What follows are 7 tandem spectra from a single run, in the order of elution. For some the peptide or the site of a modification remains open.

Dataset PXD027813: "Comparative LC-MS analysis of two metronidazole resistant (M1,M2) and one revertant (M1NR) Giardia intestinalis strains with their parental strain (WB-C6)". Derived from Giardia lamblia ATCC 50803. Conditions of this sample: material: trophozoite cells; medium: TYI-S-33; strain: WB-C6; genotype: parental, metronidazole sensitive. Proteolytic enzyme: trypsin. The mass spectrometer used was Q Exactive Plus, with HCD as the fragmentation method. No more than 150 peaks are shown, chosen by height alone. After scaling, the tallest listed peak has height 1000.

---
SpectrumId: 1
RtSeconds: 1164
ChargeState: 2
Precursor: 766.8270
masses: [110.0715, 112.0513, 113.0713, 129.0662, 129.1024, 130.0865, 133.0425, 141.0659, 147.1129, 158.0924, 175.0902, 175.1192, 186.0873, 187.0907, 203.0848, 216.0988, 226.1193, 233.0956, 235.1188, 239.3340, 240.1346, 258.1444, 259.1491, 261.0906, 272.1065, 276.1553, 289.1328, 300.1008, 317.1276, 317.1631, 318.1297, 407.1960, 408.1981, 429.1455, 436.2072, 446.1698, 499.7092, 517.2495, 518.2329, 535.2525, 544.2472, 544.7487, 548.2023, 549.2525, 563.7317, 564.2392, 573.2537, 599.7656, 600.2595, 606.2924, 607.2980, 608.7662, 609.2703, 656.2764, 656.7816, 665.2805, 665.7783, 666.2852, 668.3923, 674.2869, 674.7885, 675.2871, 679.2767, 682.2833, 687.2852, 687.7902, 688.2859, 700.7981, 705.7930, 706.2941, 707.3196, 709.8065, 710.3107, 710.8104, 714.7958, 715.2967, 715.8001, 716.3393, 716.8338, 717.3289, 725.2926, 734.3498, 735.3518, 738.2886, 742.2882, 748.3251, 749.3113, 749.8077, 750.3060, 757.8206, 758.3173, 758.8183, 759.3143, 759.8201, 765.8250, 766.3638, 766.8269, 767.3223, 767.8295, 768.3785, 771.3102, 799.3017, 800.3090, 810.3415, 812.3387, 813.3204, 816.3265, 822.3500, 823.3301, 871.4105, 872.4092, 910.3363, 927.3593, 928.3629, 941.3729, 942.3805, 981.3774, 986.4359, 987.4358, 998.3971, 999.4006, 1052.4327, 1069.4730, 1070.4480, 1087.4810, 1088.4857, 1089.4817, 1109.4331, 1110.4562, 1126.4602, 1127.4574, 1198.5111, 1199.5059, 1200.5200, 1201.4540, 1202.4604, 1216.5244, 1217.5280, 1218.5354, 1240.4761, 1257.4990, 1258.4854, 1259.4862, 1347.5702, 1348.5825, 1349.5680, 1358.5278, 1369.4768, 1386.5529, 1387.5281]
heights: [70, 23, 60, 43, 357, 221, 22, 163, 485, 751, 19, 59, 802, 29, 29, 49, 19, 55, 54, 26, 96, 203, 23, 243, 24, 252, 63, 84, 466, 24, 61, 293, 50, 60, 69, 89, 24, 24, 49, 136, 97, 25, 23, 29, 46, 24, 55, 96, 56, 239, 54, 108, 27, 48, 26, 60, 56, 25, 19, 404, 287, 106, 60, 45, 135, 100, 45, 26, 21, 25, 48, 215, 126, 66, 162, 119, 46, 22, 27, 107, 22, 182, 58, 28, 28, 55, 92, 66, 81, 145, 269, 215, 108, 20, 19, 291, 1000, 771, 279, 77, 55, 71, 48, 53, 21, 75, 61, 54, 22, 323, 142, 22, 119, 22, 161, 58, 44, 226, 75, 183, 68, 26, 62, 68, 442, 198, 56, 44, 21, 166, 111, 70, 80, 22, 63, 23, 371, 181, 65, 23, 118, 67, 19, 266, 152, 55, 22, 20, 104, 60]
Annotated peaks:
m/z 110.0715: imm(H)
m/z 129.1024: y1-H2O
m/z 130.0865: y1-NH3
m/z 147.1129: y1
m/z 158.0924: a2
m/z 175.0902: internal AM-CO
m/z 186.0873: b2
m/z 187.0907: b2+i
m/z 203.0848: internal AM
m/z 233.0956: internal ME-CO
m/z 258.1444: y2-H2O
m/z 259.1491: y2-H2O+i
m/z 261.0906: internal ME
m/z 276.1553: y2
m/z 289.1328: a3
m/z 300.1008: b3-NH3
m/z 317.1276: b3
m/z 318.1297: b3+i
m/z 407.1960: y3
m/z 408.1981: y3+i
m/z 429.1455: b4-NH3
m/z 436.2072: y7²⁺
m/z 446.1698: b4
m/z 499.7092: b9²⁺
m/z 517.2495: y4-H2O
m/z 518.2329: y4-NH3
m/z 535.2525: y4
m/z 544.2472: y9²⁺
m/z 544.7487: y9²⁺+i
m/z 563.7317: b10²⁺
m/z 599.7656: y10-H2O²⁺
m/z 600.2595: y10-NH3²⁺
m/z 606.2924: y5
m/z 607.2980: y5+i
m/z 608.7662: y10²⁺
m/z 609.2703: y10²⁺+i
m/z 665.2805: y11-H2O²⁺
m/z 665.7783: y11-H2O²⁺+i
m/z 666.2852: y11-H2O²⁺+2i
m/z 674.2869: y11²⁺
m/z 674.7885: y11²⁺+i
m/z 675.2871: y11²⁺+2i
m/z 700.7981: y12-H2O²⁺
m/z 709.8065: y12²⁺
m/z 710.3107: y12²⁺+i
m/z 710.8104: y12²⁺+2i
m/z 716.3393: y6-H2O
m/z 717.3289: y6-NH3
m/z 734.3498: y6
m/z 735.3518: y6+i
m/z 757.8206: parent-H2O²⁺
m/z 758.3173: parent-NH3²⁺
m/z 758.8183: parent-NH3²⁺+i
m/z 759.3143: parent-NH3²⁺+2i
m/z 759.8201: parent-NH3²⁺+3i
m/z 766.8269: parent²⁺
m/z 767.3223: parent²⁺+i
m/z 767.8295: parent²⁺+2i
m/z 771.3102: a7
m/z 799.3017: b7
m/z 800.3090: b7+i
m/z 871.4105: y7
m/z 872.4092: y7+i
m/z 910.3363: b8-NH3
m/z 927.3593: b8
m/z 928.3629: b8+i
m/z 981.3774: b9-NH3
m/z 986.4359: y8
m/z 987.4358: y8+i
m/z 998.3971: b9
m/z 999.4006: b9+i
m/z 1069.4730: y9-H2O
m/z 1070.4480: y9-NH3
m/z 1087.4810: y9
m/z 1088.4857: y9+i
m/z 1089.4817: y9+2i
m/z 1109.4331: b10-NH3
m/z 1126.4602: b10
m/z 1127.4574: b10+i
m/z 1198.5111: y10-H2O
m/z 1199.5059: y10-NH3
m/z 1216.5244: y10
m/z 1217.5280: y10+i
m/z 1218.5354: y10+2i
m/z 1240.4761: b11-NH3
m/z 1257.4990: b11
m/z 1347.5702: y11
m/z 1348.5825: y11+i
m/z 1386.5529: b12
Proposed peptide: NAMETDHQAQMEK
Match confidence: confident

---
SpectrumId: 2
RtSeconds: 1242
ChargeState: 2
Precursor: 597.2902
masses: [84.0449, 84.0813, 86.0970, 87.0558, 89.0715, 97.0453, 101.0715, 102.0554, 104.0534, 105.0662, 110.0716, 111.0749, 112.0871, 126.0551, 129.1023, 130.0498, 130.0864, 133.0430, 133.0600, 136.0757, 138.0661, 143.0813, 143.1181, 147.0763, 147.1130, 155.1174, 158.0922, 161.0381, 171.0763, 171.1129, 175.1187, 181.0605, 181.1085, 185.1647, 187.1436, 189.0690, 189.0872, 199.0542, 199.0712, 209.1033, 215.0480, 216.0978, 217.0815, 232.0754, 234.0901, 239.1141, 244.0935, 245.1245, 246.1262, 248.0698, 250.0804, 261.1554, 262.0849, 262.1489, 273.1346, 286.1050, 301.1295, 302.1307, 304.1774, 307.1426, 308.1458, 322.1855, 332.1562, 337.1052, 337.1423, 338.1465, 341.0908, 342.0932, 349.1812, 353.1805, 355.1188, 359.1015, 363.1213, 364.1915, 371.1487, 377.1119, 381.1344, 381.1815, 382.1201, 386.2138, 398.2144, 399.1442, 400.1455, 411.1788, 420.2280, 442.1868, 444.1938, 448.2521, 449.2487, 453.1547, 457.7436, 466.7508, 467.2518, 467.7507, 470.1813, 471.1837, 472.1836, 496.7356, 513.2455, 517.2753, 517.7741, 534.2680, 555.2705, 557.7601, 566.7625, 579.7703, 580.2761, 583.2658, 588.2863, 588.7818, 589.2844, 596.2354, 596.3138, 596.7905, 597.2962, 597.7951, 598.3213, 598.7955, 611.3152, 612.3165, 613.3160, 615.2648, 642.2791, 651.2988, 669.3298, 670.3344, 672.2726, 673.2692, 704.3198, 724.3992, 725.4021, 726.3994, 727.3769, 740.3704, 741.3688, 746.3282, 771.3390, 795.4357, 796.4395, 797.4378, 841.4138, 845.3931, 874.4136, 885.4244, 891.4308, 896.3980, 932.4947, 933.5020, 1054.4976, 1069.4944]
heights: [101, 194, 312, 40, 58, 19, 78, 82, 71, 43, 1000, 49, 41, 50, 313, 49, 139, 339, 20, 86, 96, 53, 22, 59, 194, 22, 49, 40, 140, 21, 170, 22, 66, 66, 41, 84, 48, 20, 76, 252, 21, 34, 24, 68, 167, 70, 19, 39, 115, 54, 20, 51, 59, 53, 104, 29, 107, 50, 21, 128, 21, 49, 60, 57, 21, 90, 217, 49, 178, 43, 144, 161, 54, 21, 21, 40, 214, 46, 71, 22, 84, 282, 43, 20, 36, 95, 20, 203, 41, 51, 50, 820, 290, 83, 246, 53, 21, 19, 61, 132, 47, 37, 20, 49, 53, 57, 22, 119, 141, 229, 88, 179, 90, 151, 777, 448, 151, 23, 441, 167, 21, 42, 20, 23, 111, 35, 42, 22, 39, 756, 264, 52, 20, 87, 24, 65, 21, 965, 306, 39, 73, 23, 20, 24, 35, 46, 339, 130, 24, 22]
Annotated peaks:
m/z 86.0970: imm(L/I)
m/z 110.0716: imm(H)
m/z 111.0749: imm(H)+i
m/z 112.0871: imm(R-NH3)
m/z 133.0430: a1
m/z 136.0757: imm(Y)
m/z 158.0922: y1-NH3
m/z 175.1187: y1
m/z 181.1085: internal HA-CO
m/z 209.1033: internal HA
m/z 234.0901: a2
m/z 239.1141: internal TH
m/z 245.1245: y2-NH3
m/z 262.0849: b2
m/z 262.1489: y2
m/z 322.1855: internal HAL
m/z 332.1562: y3-NH3
m/z 349.1812: y3
m/z 371.1487: a3
m/z 381.1344: b3-H2O
m/z 399.1442: b3
m/z 400.1455: b3+i
m/z 442.1868: a4
m/z 448.2521: y4
m/z 457.7436: y8-H2O²⁺
m/z 466.7508: y8²⁺
m/z 467.2518: y8²⁺+i
m/z 467.7507: y8²⁺+2i
m/z 470.1813: b4
m/z 471.1837: b4+i
m/z 472.1836: b4+2i
m/z 517.2753: y9²⁺
m/z 517.7741: y9²⁺+i
m/z 555.2705: a5
m/z 583.2658: b5
m/z 588.2863: parent-H2O²⁺
m/z 588.7818: parent-NH3²⁺
m/z 589.2844: parent-NH3²⁺+i
m/z 611.3152: y5
m/z 612.3165: y5+i
m/z 613.3160: y5+2i
m/z 724.3992: y6
m/z 725.4021: y6+i
m/z 726.3994: y6+2i
m/z 746.3282: b6
m/z 795.4357: y7
m/z 796.4395: y7+i
m/z 797.4378: y7+2i
m/z 845.3931: b7
m/z 932.4947: y8
m/z 933.5020: y8+i
Proposed peptide: C[Carbamidomethyl]THALYVSSR
Match confidence: confident

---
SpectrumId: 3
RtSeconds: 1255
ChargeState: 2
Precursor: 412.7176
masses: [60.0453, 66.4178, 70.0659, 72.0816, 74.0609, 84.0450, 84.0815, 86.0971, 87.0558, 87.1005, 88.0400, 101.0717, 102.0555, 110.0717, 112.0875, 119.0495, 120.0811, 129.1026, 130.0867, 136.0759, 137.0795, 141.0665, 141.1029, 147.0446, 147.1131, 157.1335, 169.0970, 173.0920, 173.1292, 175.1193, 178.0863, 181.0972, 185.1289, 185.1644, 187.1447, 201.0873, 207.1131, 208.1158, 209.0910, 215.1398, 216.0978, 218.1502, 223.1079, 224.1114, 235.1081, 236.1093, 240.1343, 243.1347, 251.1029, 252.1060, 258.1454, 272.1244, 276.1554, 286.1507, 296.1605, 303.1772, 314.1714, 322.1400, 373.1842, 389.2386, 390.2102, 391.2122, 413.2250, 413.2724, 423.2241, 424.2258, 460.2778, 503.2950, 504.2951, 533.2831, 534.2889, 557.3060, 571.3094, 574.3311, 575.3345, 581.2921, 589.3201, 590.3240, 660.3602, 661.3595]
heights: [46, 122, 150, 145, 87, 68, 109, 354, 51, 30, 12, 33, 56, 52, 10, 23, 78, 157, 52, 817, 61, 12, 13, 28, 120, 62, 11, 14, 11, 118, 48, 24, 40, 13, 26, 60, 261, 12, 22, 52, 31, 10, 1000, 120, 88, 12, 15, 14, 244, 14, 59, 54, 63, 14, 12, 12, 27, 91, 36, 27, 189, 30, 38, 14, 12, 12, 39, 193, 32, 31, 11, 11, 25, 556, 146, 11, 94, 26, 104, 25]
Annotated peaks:
m/z 60.0453: a1
m/z 84.0450: imm(Q-NH3)
m/z 86.0971: imm(L/I)
m/z 87.1005: imm(L/I)+i
m/z 101.0717: imm(Q)
m/z 112.0875: imm(R-NH3)
m/z 136.0759: imm(Y)
m/z 137.0795: imm(Y)+i
m/z 157.1335: internal AI-CO
m/z 175.1193: y1
m/z 185.1289: internal AI
m/z 207.1131: internal YA-CO
m/z 208.1158: internal YA-CO+i
m/z 216.0978: internal SQ
m/z 223.1079: a2
m/z 224.1114: a2+i
m/z 235.1081: internal YA
m/z 236.1093: internal YA+i
m/z 251.1029: b2
m/z 252.1060: b2+i
m/z 286.1507: y2-NH3
m/z 303.1772: y2
m/z 322.1400: b3
m/z 373.1842: y3-NH3
m/z 390.2102: y3
m/z 391.2122: y3+i
m/z 503.2950: y4
m/z 504.2951: y4+i
m/z 557.3060: y5-NH3
m/z 574.3311: y5
m/z 575.3345: y5+i
Proposed peptide: SYAISQR
Match confidence: confident

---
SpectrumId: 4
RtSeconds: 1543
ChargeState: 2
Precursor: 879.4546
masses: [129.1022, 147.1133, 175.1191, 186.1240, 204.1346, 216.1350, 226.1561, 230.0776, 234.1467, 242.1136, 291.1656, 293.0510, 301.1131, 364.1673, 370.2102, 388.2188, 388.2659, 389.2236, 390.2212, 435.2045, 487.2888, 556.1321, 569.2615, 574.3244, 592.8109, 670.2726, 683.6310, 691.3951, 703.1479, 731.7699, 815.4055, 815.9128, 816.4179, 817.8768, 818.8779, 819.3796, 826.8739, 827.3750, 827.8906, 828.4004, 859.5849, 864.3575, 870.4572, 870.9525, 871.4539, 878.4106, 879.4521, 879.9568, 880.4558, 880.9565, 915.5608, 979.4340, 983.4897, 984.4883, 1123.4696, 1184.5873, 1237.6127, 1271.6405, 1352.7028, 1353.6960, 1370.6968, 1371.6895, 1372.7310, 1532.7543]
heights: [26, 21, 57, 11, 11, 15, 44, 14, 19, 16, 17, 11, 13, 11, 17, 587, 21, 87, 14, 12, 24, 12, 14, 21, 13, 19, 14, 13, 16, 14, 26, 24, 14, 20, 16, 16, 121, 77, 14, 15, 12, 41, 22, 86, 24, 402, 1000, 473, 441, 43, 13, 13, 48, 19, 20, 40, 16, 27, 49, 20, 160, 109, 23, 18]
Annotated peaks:
m/z 129.1022: y1-H2O
m/z 147.1133: y1
m/z 216.1350: y2-H2O
m/z 226.1561: b2
m/z 234.1467: y2
m/z 242.1136: internal PGS
m/z 291.1656: y3
m/z 370.2102: y4-H2O
m/z 388.2188: y4
m/z 389.2236: y4+i
m/z 487.2888: y5
m/z 574.3244: y6
m/z 592.8109: b12²⁺
m/z 815.4055: y17²⁺
m/z 815.9128: y17²⁺+i
m/z 816.4179: y17²⁺+2i
m/z 870.4572: parent-H2O²⁺
m/z 870.9525: parent-NH3²⁺
m/z 871.4539: parent-NH3²⁺+i
m/z 879.4521: parent²⁺
m/z 879.9568: parent²⁺+i
m/z 880.4558: parent²⁺+2i
m/z 880.9565: parent²⁺+3i
m/z 1184.5873: b12
m/z 1271.6405: b13
m/z 1352.7028: b14-H2O
m/z 1353.6960: b14-H2O+i
m/z 1370.6968: b14
m/z 1371.6895: b14+i
m/z 1532.7543: y16
Proposed peptide: KPGAETSGTQQVSVPGSK
Match confidence: probable

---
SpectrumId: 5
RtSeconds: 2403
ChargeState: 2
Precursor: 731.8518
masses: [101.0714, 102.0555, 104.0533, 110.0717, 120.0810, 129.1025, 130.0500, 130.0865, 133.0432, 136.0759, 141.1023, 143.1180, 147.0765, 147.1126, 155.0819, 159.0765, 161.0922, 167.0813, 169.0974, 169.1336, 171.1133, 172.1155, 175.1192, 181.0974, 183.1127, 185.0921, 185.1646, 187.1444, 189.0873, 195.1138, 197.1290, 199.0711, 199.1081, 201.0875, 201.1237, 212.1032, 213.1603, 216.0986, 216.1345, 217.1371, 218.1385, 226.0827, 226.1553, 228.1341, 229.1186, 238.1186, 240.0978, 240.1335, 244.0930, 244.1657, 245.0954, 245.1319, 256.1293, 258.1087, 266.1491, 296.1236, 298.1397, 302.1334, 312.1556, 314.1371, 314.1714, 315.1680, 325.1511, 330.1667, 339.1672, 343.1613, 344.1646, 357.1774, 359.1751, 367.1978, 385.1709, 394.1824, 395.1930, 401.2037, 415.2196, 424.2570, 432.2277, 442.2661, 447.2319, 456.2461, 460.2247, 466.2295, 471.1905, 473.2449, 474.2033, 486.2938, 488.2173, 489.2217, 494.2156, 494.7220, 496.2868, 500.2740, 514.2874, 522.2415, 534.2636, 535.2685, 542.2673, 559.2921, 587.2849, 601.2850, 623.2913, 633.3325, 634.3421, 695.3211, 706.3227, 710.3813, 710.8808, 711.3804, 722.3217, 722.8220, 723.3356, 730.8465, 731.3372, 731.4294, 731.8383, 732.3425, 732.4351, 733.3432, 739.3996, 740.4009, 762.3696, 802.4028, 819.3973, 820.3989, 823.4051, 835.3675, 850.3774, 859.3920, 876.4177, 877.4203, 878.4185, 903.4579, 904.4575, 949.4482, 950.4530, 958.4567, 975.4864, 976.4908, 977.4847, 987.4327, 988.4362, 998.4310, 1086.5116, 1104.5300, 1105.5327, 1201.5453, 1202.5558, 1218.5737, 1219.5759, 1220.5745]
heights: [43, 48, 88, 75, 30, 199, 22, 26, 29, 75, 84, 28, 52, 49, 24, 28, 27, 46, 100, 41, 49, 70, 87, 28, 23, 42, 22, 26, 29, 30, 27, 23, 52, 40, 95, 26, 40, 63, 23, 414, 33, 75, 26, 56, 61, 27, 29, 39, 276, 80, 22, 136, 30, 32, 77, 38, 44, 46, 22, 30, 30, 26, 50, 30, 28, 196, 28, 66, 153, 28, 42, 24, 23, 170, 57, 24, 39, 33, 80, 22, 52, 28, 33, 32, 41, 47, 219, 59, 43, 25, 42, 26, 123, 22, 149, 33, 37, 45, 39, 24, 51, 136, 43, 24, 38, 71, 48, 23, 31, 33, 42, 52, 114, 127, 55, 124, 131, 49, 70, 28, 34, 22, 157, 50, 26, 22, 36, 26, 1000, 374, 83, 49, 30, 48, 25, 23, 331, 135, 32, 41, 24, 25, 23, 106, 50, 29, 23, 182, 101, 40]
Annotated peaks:
m/z 102.0555: imm(E)
m/z 104.0533: imm(M)
m/z 159.0765: internal GT
m/z 175.1192: y1
m/z 201.1237: internal EV-CO
m/z 216.0986: internal TN
m/z 217.1371: a2
m/z 218.1385: a2+i
m/z 226.0827: internal NE-H2O
m/z 228.1341: internal IN
m/z 229.1186: internal EV
m/z 244.0930: internal NE
m/z 245.0954: internal NE+i
m/z 245.1319: b2
m/z 325.1511: internal NEV-H2O
m/z 339.1672: internal INE-H2O
m/z 343.1613: internal NEV
m/z 344.1646: internal NEV+i
m/z 357.1774: internal INE
m/z 359.1751: b3
m/z 447.2319: y4
m/z 456.2461: internal INEV
m/z 460.2247: a4
m/z 471.1905: b4-NH3
m/z 488.2173: b4
m/z 489.2217: b4+i
m/z 534.2636: y5
m/z 535.2685: y5+i
m/z 559.2921: a5
m/z 587.2849: b5
m/z 633.3325: y6
m/z 723.3356: parent-NH3²⁺
m/z 762.3696: y7
m/z 819.3973: y8
m/z 820.3989: y8+i
m/z 859.3920: y9-NH3
m/z 876.4177: y9
m/z 877.4203: y9+i
m/z 878.4185: y9+2i
m/z 958.4567: y10-NH3
m/z 975.4864: y10
m/z 976.4908: y10+i
m/z 1086.5116: y11-H2O
m/z 1104.5300: y11
m/z 1105.5327: y11+i
m/z 1201.5453: y12-NH3
m/z 1202.5558: y12-NH3+i
m/z 1218.5737: y12
m/z 1219.5759: y12+i
m/z 1220.5745: y12+2i
Proposed peptide: MINEVGGEVSGTNR
Match confidence: confident

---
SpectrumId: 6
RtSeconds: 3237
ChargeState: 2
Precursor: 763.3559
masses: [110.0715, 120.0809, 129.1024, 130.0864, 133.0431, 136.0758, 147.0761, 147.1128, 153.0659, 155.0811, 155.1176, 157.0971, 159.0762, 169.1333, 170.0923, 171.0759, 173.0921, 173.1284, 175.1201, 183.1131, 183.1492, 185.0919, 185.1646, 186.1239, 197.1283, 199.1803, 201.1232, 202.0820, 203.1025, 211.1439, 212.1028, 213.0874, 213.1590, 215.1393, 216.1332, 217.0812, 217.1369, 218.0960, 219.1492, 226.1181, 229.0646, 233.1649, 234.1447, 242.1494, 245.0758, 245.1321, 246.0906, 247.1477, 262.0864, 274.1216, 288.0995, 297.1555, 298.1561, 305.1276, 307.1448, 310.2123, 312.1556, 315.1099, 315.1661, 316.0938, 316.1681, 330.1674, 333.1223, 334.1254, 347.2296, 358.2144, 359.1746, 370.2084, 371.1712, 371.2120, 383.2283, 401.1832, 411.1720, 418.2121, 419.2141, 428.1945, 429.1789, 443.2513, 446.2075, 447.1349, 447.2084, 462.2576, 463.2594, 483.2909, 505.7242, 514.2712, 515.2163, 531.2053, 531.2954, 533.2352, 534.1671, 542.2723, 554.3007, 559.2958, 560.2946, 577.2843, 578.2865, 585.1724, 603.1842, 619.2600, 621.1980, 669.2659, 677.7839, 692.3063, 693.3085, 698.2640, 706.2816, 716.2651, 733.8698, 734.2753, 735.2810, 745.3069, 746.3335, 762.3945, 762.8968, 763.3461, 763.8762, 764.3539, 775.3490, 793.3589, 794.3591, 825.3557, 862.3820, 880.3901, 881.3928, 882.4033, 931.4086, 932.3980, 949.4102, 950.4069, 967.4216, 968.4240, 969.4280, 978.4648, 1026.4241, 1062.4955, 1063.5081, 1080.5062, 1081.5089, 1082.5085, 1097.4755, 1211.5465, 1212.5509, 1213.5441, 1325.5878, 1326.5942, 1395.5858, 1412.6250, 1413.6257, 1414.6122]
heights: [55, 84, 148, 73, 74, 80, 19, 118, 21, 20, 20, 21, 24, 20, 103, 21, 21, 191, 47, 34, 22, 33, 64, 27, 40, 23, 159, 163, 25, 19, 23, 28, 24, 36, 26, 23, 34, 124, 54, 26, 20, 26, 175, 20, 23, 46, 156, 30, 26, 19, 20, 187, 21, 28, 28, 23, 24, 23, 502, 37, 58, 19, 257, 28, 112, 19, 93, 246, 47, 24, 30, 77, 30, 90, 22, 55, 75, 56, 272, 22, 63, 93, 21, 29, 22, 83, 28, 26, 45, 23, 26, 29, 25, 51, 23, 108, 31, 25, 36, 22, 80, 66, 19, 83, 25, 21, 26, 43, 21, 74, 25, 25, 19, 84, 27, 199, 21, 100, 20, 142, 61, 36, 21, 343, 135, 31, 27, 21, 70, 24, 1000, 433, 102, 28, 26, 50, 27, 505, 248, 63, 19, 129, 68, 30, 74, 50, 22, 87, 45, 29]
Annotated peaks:
m/z 129.1024: y1-H2O
m/z 130.0864: y1-NH3
m/z 147.1128: y1
m/z 173.1284: a2
m/z 183.1131: b2-H2O
m/z 201.1232: b2
m/z 202.0820: internal SN
m/z 216.1332: y2-H2O
m/z 217.0812: internal TD
m/z 217.1369: internal ML-CO
m/z 218.0960: internal NM-CO
m/z 234.1447: y2
m/z 245.1321: internal ML
m/z 246.0906: internal NM
m/z 297.1555: b3-H2O
m/z 298.1561: b3-H2O+i
m/z 315.1099: internal SNM-H2O
m/z 315.1661: b3
m/z 316.1681: b3+i
m/z 333.1223: internal SNM
m/z 334.1254: internal SNM+i
m/z 347.2296: y3
m/z 359.1746: internal NML
m/z 418.2121: a4
m/z 419.2141: a4+i
m/z 428.1945: b4-H2O
m/z 429.1789: b4-NH3
m/z 446.2075: b4
m/z 447.1349: internal TDDD
m/z 447.2084: b4+i
m/z 462.2576: y4
m/z 463.2594: y4+i
m/z 531.2954: a5
m/z 559.2958: b5
m/z 560.2946: b5+i
m/z 577.2843: y5
m/z 578.2865: y5+i
m/z 692.3063: y6
m/z 693.3085: y6+i
m/z 775.3490: y7-H2O
m/z 793.3589: y7
m/z 794.3591: y7+i
m/z 862.3820: y8-H2O
m/z 880.3901: y8
m/z 881.3928: y8+i
m/z 882.4033: y8+2i
m/z 932.3980: b9-NH3
m/z 949.4102: y9-H2O
m/z 950.4069: y9-H2O+i
m/z 967.4216: y9
m/z 968.4240: y9+i
m/z 969.4280: y9+2i
m/z 1062.4955: y10-H2O
m/z 1063.5081: y10-H2O+i
m/z 1080.5062: y10
m/z 1081.5089: y10+i
m/z 1082.5085: y10+2i
m/z 1211.5465: y11
m/z 1212.5509: y11+i
m/z 1213.5441: y11+2i
m/z 1325.5878: y12
m/z 1326.5942: y12+i
m/z 1395.5858: y13-NH3
m/z 1412.6250: y13
m/z 1413.6257: y13+i
Proposed peptide: ISNMLSSTDDDISK
Match confidence: possible
Alternative assignments: ISNMISSTDDDISK, possible

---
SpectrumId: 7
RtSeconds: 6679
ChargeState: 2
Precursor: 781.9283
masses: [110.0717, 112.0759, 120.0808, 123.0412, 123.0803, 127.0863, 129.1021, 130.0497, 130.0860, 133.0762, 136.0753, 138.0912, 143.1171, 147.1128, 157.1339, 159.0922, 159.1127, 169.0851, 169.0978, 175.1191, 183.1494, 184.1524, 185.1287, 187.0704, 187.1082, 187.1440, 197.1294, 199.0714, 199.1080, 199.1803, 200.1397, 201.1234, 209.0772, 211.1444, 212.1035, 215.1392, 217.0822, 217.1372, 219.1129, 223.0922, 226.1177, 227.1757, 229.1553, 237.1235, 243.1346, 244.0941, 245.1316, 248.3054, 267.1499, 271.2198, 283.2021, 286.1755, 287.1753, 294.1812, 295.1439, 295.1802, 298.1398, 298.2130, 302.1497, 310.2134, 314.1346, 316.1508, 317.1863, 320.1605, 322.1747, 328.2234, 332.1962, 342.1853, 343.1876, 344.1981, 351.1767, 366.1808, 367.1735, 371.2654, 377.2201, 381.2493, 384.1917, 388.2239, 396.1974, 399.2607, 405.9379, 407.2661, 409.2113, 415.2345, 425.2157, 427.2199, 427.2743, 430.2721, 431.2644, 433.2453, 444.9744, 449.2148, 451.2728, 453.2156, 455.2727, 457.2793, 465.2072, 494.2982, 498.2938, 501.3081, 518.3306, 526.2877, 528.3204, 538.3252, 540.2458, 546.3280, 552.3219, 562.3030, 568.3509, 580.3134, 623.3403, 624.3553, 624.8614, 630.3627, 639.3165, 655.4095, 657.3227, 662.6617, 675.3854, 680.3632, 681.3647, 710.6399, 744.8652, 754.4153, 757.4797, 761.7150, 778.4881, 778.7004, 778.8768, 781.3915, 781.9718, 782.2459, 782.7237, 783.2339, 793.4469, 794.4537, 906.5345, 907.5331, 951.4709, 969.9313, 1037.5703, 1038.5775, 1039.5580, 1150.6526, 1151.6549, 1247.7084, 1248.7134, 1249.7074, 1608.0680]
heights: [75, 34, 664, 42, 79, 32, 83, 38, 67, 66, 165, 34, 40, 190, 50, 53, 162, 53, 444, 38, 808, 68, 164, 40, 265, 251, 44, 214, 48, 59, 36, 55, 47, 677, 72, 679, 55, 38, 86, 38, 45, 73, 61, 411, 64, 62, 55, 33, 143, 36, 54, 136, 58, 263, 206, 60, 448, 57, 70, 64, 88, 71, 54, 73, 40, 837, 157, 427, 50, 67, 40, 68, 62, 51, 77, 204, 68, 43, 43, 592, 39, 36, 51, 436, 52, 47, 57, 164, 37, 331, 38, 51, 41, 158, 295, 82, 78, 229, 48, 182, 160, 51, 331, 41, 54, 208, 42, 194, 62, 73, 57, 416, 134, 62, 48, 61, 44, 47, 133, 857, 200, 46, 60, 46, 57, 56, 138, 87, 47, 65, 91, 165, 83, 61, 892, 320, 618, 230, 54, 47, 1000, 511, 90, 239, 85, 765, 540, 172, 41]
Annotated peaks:
m/z 120.0808: imm(F)
m/z 129.1021: y1-H2O
m/z 130.0860: y1-NH3
m/z 147.1128: y1
m/z 159.1127: a2
m/z 169.0978: b2-H2O
m/z 187.1082: b2
m/z 294.1812: y2
m/z 298.1398: b3-H2O
m/z 314.1346: internal SEP
m/z 316.1508: b3
m/z 342.1853: internal PIM
m/z 343.1876: internal PIM+i
m/z 388.2239: y7-H2O²⁺
m/z 407.2661: y3
m/z 415.2345: internal MILG
m/z 427.2199: internal SEPI
m/z 455.2727: internal PIMI
m/z 494.2982: y4
m/z 498.2938: a5
m/z 526.2877: b5
m/z 568.3509: internal PIMIL
m/z 623.3403: y5
m/z 624.3553: y11²⁺
m/z 624.8614: y11²⁺+i
m/z 639.3165: b6-H2O
m/z 657.3227: b6
m/z 680.3632: y6
m/z 681.3647: y6+i
m/z 793.4469: y7
m/z 794.4537: y7+i
m/z 906.5345: y8
m/z 907.5331: y8+i
m/z 1037.5703: y9
m/z 1038.5775: y9+i
m/z 1150.6526: y10
m/z 1151.6549: y10+i
m/z 1247.7084: y11
m/z 1248.7134: y11+i
m/z 1249.7074: y11+2i
Proposed peptide: VSEPIMILGESLFK
Match confidence: confident